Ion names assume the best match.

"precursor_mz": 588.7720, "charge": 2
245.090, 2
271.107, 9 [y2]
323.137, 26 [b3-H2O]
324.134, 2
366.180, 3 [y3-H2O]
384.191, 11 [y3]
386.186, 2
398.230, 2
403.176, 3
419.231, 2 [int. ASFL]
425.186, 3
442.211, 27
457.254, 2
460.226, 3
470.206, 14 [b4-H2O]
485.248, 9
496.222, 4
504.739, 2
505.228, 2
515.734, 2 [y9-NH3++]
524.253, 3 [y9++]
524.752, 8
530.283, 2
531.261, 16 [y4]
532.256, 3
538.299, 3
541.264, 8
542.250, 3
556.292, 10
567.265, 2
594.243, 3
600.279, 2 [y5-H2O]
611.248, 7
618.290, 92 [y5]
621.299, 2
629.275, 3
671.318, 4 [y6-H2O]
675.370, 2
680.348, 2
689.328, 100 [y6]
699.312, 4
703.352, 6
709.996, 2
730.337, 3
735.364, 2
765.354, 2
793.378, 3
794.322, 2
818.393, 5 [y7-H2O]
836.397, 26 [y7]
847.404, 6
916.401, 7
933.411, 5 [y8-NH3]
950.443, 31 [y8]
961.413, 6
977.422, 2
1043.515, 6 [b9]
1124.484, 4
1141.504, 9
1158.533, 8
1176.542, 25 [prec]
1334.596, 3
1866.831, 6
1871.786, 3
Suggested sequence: EPNFASFLHD
Estimated confidence: 99%
Could also be: none found
Chemical formula: C54H73N13O17
Calculated mass: 1175.5247 Da
Bond coverage: 9 of 9
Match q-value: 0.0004
From protein: ATP synthase F1, delta subunit (AM587_10004039, W2HKT2)
Residues: 87-96
Neutral mass: 1175.529 Da
Order not fixed by the main ion series: none

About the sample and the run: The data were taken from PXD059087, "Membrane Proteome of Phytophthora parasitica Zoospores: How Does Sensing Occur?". Organism of origin: Phytophthora nicotianae. Recorded for this sample: material: zoospore flagella membrane fraction; time: zoospore stage; medium: V8 liquid medium, then 2% water agar for 7 days, zoospores released in water; extract: membrane-enriched (Mem-PER), SDS-PAGE gel band in-gel tryptic digest. Protein digestion was performed with trypsin. Spectra were acquired on timsTOF Pro.